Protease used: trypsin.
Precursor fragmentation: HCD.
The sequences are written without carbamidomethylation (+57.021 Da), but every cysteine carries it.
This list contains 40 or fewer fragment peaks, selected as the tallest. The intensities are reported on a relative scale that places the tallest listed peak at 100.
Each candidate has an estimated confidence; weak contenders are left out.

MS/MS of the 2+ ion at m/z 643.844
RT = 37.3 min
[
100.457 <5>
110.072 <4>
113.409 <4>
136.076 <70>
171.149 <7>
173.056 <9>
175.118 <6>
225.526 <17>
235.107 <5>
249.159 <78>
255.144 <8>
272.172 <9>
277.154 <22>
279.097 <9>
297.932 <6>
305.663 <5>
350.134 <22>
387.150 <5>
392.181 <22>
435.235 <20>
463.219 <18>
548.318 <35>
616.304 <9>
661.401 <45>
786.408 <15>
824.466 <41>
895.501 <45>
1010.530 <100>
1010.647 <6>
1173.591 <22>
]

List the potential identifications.
LYDAYIIYPR (near certain)

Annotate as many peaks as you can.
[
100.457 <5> n/a
110.072 <4> n/a
113.409 <4> n/a
136.076 <70> Y immonium
171.149 <7> n/a
173.056 <9> n/a
175.118 <6> y1
225.526 <17> n/a
235.107 <5> AY internal
249.159 <78> a2
255.144 <8> y2-NH3
272.172 <9> y2
277.154 <22> b2
279.097 <9> YD internal
297.932 <6> n/a
305.663 <5> n/a
350.134 <22> YDA internal
387.150 <5> n/a
392.181 <22> b3
435.235 <20> y3
463.219 <18> b4
548.318 <35> y4
616.304 <9> n/a
661.401 <45> y5
786.408 <15> n/a
824.466 <41> y6
895.501 <45> y7
1010.530 <100> y8
1010.647 <6> n/a
1173.591 <22> y9
]

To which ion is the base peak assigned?
The ion y8 accounts for m/z 1010.530: the last 8 residues (DAYIIYPR), charge 1+.

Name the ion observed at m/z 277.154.
The signal at m/z 277.154 is annotated b2: the first 2 residues (LY), charge 1+.